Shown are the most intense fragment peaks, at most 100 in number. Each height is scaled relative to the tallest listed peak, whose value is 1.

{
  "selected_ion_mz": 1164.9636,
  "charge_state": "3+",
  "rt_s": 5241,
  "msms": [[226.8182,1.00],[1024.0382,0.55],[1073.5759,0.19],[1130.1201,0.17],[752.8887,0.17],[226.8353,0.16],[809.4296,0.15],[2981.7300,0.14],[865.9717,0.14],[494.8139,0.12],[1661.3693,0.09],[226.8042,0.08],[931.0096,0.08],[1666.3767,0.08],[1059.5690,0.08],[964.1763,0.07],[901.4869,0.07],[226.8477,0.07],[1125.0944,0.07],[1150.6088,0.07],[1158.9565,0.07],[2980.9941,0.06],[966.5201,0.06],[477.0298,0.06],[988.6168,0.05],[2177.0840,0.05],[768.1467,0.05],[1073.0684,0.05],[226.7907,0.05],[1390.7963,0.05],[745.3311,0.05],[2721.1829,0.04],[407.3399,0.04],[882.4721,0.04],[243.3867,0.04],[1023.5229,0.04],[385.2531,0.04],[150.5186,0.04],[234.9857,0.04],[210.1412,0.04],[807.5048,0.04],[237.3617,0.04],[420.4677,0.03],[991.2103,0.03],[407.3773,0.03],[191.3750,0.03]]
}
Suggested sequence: (tmtpro)-IADRMEQNLELLATAETWDNGK(tmtpro)PIR - 90%
Formula: C140[13C]14H252N38[15N]4O47S | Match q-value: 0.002 | Precursor neutral mass: 3491.869 Da | Order taken from the database: I1-L9, T14-D19, N20-K22, P23-R25
Fragment ions:
mz,ion
385.2531,y_3
988.6168,y_6
494.8139,y_6(2+)
1059.5690,y_16(2+)
752.8887,b_10(2+)
809.4296,b_11(2+)
865.9717,b_12(2+)
901.4869,b_13(2+)
1158.9565,parent-H2O(3+)

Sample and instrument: Cleavage enzyme: trypsin. These spectra were measured on Orbitrap Fusion Lumos.